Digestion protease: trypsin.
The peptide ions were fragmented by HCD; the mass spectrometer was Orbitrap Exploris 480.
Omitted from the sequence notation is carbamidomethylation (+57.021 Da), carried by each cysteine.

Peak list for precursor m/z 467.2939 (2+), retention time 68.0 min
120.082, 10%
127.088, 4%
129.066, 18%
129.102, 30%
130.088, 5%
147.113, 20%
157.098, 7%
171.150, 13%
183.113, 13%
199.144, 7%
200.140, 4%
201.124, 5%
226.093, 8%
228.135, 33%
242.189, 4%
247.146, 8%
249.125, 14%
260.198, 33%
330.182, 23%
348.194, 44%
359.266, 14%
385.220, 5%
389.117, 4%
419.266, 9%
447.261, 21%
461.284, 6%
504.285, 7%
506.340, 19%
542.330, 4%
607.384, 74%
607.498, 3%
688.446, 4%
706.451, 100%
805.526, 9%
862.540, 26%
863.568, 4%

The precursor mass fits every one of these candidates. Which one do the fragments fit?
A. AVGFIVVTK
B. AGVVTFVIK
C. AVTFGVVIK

Candidate B. Ion matches (b and y): 4 for A, 10 for B and 4 for C.

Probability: 0.99
Fragment assignments:
| m/z | ion |
|---|---|
| 120.082 | imm(F) |
| 129.066 | b2 |
| 129.102 | y1-H2O |
| 130.088 | y1-NH3 |
| 147.113 | y1 |
| 157.098 | int(GV) |
| 171.150 | int(VV-CO) |
| 183.113 | int(VT-H2O) |
| 199.144 | int(VV) |
| 200.140 | a3 |
| 201.124 | int(VT) |
| 228.135 | b3 |
| 242.189 | y2-H2O |
| 247.146 | int(FV) |
| 249.125 | int(TF) |
| 260.198 | y2 |
| 330.182 | int(VTF-H2O) |
| 348.194 | int(VTF) |
| 359.266 | y3 |
| 447.261 | int(VVTF) |
| 506.340 | y4 |
| 607.384 | y5 |
| 688.446 | y6-H2O |
| 706.451 | y6 |
| 805.526 | y7 |
| 862.540 | y8 |